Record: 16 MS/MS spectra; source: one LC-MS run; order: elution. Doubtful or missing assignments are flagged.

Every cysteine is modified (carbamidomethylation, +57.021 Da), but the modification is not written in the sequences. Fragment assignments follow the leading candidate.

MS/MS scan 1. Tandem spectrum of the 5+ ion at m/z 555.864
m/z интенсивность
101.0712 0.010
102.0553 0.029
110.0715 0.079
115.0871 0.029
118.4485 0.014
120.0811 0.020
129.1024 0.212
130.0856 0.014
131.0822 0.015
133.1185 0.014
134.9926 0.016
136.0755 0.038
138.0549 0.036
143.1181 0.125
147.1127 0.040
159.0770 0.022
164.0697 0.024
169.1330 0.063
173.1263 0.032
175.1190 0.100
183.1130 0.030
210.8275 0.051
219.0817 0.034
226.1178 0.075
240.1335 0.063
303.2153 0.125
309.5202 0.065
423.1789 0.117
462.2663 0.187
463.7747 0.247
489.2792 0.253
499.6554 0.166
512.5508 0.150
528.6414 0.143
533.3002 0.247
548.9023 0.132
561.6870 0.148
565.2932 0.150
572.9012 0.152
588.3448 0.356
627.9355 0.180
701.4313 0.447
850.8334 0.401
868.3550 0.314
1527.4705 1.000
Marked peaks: 101.07 (imm Q), 102.06 (imm E), 110.07 (imm H), 143.12 (a2), 175.12 (y1), 303.22 (y2), 309.52 (y8^3), 463.77 (y8^2), 489.28 (y4), 512.55 (b14^3), 588.34 (y5), 701.43 (y6), 868.36 (b16^2)
Rank 1: GIDSKDEDHTHANDAENPQLVGEKR
Conf.: very likely
Backbone bonds with an ion: 8 of 24

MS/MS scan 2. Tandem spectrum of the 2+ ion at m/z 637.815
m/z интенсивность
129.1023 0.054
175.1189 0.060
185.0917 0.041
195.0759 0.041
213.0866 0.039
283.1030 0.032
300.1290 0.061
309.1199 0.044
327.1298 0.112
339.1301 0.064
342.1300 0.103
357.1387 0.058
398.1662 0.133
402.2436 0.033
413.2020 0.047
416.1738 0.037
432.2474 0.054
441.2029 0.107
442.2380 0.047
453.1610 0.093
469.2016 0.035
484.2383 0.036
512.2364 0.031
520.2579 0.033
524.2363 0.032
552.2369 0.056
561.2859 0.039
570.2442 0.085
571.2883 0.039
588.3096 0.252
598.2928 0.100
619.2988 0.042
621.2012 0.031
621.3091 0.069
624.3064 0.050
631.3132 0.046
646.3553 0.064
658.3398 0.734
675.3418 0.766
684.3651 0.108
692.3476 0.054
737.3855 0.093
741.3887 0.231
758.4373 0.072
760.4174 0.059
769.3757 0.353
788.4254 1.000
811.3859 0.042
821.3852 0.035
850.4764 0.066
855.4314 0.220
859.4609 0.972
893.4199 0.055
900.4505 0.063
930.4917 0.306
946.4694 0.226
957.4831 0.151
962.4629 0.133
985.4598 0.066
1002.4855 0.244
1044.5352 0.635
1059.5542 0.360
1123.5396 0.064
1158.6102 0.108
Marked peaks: nothing assigned
Rank 1: no confident match

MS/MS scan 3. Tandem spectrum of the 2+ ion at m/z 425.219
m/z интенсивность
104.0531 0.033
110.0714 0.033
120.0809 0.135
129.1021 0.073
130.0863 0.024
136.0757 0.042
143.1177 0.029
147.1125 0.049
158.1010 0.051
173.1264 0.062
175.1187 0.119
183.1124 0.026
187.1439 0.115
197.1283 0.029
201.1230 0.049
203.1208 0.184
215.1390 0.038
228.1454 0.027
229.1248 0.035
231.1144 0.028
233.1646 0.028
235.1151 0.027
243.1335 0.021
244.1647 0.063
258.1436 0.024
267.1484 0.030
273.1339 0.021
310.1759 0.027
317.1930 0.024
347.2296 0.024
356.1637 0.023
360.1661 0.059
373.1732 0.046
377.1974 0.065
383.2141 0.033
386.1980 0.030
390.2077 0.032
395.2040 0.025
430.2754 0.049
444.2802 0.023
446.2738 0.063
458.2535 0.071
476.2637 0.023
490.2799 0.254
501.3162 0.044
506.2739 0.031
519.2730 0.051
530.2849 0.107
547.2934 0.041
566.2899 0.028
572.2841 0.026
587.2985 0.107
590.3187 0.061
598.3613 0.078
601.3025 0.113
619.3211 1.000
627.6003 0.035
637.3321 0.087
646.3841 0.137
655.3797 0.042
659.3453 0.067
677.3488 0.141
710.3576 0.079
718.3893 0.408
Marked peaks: nothing assigned
Rank 1: no peptide assigned

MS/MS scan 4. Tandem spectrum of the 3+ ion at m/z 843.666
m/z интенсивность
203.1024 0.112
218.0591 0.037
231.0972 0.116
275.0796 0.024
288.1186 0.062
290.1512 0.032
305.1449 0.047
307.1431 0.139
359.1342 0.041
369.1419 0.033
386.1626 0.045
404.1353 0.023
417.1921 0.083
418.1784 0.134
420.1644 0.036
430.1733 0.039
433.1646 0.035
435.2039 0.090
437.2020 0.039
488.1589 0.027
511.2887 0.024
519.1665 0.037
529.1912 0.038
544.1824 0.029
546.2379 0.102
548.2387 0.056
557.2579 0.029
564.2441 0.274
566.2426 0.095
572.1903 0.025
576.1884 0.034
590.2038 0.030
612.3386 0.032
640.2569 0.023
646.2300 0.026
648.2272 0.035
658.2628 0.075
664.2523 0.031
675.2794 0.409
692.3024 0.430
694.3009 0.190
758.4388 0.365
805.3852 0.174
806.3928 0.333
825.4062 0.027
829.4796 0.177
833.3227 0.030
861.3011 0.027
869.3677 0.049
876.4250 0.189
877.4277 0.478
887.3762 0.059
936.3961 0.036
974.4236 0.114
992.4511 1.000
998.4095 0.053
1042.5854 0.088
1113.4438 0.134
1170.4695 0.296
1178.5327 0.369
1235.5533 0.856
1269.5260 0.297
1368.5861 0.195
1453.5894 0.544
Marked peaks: nothing assigned
Rank 1: unknown

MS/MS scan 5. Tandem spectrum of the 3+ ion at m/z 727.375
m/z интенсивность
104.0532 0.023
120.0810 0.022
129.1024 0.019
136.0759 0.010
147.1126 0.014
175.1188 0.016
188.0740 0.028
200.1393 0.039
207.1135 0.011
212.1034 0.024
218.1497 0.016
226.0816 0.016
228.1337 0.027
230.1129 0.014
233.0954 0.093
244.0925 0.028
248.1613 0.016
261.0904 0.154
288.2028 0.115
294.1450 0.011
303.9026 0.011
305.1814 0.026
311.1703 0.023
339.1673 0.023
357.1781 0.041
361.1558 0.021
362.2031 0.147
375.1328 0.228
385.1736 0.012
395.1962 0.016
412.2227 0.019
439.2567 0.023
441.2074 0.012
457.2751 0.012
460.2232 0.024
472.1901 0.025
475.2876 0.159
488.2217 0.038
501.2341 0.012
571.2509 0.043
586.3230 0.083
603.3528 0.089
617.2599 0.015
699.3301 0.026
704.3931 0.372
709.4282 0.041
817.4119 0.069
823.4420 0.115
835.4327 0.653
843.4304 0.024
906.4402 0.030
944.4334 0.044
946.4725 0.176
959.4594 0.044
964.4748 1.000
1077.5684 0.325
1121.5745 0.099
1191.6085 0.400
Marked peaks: nothing assigned
Rank 1: none found

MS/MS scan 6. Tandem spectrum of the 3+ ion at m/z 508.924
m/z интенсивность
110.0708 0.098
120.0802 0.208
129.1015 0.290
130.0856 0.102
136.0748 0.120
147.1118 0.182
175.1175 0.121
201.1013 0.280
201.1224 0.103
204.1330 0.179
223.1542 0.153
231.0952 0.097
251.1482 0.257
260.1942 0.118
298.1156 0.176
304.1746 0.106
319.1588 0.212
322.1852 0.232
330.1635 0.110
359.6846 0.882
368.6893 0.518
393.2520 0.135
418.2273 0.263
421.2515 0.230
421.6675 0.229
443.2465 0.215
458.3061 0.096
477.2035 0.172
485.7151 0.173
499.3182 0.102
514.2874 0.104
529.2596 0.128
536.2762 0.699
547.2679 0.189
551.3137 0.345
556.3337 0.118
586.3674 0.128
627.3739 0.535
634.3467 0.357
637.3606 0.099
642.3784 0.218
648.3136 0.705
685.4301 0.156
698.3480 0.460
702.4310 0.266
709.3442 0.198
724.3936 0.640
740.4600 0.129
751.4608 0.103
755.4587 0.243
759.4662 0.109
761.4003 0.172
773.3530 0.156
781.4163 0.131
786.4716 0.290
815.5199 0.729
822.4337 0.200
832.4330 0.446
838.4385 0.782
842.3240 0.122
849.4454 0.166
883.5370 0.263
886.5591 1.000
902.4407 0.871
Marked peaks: nothing assigned
Rank 1: no reliable match

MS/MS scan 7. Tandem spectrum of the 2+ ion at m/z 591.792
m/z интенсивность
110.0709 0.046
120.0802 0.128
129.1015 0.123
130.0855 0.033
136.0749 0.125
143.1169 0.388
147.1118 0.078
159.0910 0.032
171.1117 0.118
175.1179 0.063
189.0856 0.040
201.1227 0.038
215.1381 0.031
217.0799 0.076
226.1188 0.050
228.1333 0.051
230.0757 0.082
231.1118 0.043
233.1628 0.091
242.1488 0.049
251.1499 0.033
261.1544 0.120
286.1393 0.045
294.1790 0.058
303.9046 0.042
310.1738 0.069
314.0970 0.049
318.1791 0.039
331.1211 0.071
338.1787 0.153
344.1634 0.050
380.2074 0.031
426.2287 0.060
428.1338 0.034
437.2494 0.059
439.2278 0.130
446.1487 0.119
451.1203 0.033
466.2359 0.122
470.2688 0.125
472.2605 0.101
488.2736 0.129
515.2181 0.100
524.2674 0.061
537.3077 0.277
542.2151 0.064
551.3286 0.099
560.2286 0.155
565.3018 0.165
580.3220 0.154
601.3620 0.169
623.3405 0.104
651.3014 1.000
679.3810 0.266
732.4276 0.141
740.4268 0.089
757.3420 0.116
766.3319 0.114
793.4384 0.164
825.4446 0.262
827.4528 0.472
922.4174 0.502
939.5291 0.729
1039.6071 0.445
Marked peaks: 120.08 (imm F), 136.07 (imm Y), 175.12 (y1), 233.16 (a2), 261.15 (b2), 318.18 (b3), 338.18 (y2), 439.23 (y3), 651.30 (y5), 766.33 (y6), 922.42 (y8)
Rank 1: LFGVDPDTYR
Conf.: very likely
Backbone bonds with an ion: 7 of 9

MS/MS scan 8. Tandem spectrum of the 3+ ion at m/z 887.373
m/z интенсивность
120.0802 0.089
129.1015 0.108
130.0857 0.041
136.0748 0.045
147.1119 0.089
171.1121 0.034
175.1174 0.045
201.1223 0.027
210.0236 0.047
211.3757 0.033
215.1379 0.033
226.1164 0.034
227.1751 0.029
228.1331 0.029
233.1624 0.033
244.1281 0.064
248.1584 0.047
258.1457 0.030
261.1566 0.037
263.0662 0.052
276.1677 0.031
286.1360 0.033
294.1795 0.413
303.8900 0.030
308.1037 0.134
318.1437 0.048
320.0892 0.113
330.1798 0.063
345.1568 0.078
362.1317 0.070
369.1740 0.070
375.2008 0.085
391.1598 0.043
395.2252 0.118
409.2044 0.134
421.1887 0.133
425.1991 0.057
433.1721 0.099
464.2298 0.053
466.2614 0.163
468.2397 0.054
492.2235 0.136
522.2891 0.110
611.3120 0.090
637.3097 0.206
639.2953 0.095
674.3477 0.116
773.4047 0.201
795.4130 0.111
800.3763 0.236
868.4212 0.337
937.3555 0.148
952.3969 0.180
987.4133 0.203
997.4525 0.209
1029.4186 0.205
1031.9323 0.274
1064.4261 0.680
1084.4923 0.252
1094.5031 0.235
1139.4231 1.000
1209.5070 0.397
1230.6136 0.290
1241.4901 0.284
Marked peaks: nothing assigned
Rank 1: unassigned

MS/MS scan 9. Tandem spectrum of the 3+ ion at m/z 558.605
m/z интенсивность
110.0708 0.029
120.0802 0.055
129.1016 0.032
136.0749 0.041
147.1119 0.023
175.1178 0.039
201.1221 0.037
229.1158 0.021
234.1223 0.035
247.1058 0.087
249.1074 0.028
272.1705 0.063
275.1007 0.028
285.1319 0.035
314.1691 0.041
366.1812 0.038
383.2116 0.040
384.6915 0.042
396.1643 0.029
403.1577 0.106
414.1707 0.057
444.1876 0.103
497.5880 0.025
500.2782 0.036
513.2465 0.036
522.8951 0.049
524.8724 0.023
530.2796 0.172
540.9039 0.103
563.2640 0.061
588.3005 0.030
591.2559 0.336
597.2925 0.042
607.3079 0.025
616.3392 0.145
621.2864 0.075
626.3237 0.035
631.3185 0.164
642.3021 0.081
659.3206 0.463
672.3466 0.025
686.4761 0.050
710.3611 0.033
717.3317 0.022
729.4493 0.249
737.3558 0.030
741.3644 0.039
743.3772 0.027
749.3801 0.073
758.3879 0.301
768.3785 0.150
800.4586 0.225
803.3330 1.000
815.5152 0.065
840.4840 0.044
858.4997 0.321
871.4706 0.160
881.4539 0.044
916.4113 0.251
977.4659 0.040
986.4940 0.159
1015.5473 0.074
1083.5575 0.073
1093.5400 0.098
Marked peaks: nothing assigned
Rank 1: not identified

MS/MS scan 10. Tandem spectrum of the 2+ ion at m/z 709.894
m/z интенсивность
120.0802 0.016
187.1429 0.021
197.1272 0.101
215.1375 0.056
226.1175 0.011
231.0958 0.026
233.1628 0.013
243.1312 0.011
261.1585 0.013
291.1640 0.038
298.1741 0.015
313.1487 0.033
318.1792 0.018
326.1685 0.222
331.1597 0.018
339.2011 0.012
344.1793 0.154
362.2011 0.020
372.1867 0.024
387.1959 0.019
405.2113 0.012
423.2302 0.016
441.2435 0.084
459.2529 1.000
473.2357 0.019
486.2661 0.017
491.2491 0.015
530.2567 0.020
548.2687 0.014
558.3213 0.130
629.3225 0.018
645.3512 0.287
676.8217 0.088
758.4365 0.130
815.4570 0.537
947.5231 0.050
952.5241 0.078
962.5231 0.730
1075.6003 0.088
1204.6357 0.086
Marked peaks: 187.14 (a2), 197.13 (b2-18), 215.14 (b2), 326.17 (b3-18), 344.18 (b3), 629.32 (b5), 1075.60 (y9), 1204.64 (y10)
Rank 1: TLEREGPRGLYK
Conf.: long shot

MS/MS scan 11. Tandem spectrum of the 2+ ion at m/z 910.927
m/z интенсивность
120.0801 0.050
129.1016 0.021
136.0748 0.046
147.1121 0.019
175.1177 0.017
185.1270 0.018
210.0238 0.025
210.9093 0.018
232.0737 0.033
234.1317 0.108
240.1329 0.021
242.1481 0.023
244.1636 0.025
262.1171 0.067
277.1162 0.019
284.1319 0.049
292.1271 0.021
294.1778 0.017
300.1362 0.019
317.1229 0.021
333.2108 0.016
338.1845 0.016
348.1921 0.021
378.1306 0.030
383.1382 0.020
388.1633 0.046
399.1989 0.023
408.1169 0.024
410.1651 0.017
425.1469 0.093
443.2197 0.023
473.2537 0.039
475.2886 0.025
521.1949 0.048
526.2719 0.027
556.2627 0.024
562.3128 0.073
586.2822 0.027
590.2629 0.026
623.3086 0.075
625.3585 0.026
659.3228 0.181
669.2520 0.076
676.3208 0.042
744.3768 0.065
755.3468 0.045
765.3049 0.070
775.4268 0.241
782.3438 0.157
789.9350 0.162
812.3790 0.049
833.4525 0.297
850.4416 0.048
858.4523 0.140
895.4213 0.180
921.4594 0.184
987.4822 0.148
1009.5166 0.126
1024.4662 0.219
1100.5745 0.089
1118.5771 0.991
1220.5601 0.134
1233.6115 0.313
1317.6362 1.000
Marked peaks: nothing assigned
Rank 1: not identified

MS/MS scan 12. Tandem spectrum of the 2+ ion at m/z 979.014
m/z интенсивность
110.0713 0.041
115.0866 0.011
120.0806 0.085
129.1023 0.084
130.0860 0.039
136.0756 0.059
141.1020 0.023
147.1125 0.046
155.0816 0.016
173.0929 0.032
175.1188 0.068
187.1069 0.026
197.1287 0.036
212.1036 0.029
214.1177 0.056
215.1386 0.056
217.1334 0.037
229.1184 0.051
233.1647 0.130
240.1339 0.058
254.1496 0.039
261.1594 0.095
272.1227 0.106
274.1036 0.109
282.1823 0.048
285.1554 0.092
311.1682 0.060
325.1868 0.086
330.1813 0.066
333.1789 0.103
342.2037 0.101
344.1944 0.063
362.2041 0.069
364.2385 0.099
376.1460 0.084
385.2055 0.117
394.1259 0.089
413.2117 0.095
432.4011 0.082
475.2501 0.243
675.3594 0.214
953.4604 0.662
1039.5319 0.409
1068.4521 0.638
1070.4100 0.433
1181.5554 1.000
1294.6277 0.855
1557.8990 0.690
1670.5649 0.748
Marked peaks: 120.08 (imm F), 129.10 (y1-18), 130.09 (y1-17), 136.08 (imm Y), 147.11 (y1), 197.13 (int. LT-18), 214.12 (int. AAA), 215.14 (int. LT), 229.12 (int. LD), 233.16 (a2), 261.16 (b2), 333.18 (y3), 342.20 (int. LLD), 344.19 (b3-18), 362.20 (b3), 394.13 (int. DYD), 475.25 (y5), 675.36 (y7), 953.46 (y9), 1181.56 (y11), 1294.63 (y12)
Rank 1: FLTTSLLLDYDTVAAADK
Conf.: very likely
Backbone bonds with an ion: 9 of 17

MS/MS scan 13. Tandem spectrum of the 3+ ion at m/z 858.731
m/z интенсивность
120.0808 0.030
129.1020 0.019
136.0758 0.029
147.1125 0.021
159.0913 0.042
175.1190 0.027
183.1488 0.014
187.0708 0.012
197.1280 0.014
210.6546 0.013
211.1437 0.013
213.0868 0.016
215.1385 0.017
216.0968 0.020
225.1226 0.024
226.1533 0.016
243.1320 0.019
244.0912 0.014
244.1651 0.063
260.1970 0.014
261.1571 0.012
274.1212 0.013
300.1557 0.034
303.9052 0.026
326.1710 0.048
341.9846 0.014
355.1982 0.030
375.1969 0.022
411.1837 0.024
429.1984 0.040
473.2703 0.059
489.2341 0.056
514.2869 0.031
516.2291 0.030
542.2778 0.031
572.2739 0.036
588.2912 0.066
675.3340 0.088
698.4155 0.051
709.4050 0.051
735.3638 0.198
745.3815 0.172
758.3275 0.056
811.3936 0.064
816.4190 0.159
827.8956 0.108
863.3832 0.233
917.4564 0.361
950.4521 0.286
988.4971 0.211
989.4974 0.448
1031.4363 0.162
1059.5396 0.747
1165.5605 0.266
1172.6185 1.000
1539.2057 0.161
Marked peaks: 120.08 (imm F), 129.10 (y1-18), 136.08 (imm Y), 147.11 (y1), 159.09 (imm W), 213.09 (b2), 226.15 (y2-18), 244.17 (y2), 326.17 (b3), 355.20 (y3-17), 473.27 (y4), 489.23 (b4), 588.29 (y5), 735.36 (y6), 758.33 (b7-18), 863.38 (b8), 950.45 (y8), 1031.44 (b9-18)
Rank 1: DPIYDTASWLANNYSQFDTQPK
Conf.: very likely
Backbone bonds with an ion: 10 of 21

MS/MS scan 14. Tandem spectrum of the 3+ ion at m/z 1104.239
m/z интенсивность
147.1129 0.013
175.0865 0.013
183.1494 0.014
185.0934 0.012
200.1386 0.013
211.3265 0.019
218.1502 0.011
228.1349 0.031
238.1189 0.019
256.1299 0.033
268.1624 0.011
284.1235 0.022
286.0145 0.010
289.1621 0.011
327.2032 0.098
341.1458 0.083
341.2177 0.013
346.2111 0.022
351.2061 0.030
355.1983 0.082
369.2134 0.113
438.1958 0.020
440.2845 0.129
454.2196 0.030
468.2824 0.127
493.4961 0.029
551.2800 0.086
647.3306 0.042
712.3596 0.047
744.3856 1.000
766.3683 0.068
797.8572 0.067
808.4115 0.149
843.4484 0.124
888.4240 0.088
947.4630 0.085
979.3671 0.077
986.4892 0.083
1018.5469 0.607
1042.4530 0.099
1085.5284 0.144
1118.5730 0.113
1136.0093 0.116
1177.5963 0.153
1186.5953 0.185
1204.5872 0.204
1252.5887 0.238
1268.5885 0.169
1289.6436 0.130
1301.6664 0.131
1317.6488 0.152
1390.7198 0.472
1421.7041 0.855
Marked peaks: nothing assigned
Rank 1: unknown

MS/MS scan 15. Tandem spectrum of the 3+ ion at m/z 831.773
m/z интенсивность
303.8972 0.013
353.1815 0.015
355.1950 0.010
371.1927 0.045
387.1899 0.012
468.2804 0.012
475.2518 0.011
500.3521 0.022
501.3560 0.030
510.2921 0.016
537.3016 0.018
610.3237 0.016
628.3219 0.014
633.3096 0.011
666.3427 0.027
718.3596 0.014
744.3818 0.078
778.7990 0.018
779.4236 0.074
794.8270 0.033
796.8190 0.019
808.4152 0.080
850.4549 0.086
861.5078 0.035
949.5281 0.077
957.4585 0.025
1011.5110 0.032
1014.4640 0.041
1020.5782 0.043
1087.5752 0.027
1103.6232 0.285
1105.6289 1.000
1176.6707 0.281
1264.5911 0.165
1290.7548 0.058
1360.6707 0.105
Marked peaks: 537.30 (y5), 666.34 (y6), 779.42 (y7), 850.45 (y8), 949.53 (y9), 1011.51 (b9), 1020.58 (y10), 1360.67 (b12)
Rank 1: NVKPELLGCFSDIAVAIEGSFVK
Conf.: very likely
Backbone bonds with an ion: 8 of 22

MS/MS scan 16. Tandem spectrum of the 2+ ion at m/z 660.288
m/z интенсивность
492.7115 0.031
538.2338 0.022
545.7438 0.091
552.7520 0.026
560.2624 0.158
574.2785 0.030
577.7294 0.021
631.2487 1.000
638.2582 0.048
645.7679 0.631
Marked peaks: nothing assigned
Rank 1: not identified

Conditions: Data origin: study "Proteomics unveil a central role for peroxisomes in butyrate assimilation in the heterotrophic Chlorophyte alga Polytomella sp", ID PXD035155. This one is from Polytomella sp. SAG 198.80. The study asks which metabolic pathways let the non-photosynthetic green alga Polytomella sp. assimilate butyrate, a volatile fatty acid found in dark fermentation effluents. Cells were grown on acetate or butyrate at 1 gC/L, sampled in exponential phase and compared by label-free quantitative proteomics, with three biological replicates per carbon source. Recorded for this sample: strain: SAG 198.80; material: cells; medium: HAP medium with acetate (1 gC/L); time: exponential growth phase. Protease used: trypsin. These spectra were measured on Q Exactive HF.